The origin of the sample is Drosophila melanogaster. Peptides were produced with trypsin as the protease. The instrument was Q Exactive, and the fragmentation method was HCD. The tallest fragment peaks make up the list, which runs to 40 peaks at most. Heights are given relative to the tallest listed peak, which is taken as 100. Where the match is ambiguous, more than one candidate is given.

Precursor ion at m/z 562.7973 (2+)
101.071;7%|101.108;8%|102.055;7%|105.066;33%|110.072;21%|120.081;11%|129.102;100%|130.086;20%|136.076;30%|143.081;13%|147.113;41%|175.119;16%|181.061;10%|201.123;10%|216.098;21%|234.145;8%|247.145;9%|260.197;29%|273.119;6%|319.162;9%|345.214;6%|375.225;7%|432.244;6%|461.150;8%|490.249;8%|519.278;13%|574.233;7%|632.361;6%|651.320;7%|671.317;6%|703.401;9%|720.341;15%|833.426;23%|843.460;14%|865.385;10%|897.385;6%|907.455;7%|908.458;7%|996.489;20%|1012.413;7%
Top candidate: KYLTEDDLK (0.99)
PTMs: none; Precursor error: +3.5 ppm; Bonds covered: 7 of 8; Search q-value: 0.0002; Source protein: DNA topoisomerase 2 (Top2, P15348); Neutral mass: 1123.580 Da
Explained peaks: 101.108 is a1 | 102.055 is immonium E | 129.102 is y1-H2O | 130.086 is y1-NH3 | 136.076 is immonium Y | 147.113 is y1 | 260.197 is y2 | 375.225 is y3 | 461.150 is int. TEDD | 490.249 is y4 | 720.341 is y6 | 833.426 is y7 | 996.489 is y8